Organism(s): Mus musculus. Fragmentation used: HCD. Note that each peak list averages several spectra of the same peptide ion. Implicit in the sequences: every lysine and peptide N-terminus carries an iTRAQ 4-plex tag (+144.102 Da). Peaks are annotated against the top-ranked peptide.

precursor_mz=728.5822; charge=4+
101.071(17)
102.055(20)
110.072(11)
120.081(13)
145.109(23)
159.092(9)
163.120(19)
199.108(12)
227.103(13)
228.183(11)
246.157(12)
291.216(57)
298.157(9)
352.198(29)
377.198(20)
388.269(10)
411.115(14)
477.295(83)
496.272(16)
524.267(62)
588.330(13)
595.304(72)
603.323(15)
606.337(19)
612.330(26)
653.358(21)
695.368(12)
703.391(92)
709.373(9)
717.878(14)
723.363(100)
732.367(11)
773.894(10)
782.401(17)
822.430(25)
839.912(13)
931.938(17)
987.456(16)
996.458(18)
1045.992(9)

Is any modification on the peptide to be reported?
Yes, this peptide has phosphorylation on S8.

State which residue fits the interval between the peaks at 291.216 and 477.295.
The residue mass of tryptophan (W) is 186.079, which matches the gap of 186.079.

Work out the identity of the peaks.
101.071 = imm Q, 102.055 = imm E, 120.081 = imm F, 145.109 = whole tag, 159.092 = imm W, 199.108 = int. EP-CO, 227.103 = int. EP, 246.157 = b1, 291.216 = y1, 352.198 = y4 2+, 377.198 = b2, 477.295 = y2, 496.272 = a3, 524.267 = b3, 588.330 = y3-H2O, 595.304 = b4, 603.323 = int. ESKN, 606.337 = y3, 653.358 = y8 2+, 695.368 = a5, 703.391 = y4, 717.878 = y9 2+, 723.363 = b5, 782.401 = y10 2+, 822.430 = b6, 839.912 = y11 2+, 931.938 = y13-H3PO4 2+, 996.458 = y14-H3PO4 2+, 1045.992 = y15-H3PO4 2+

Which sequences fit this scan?
TMFAQVES[Phospho]DDEESKNEPEWK, very high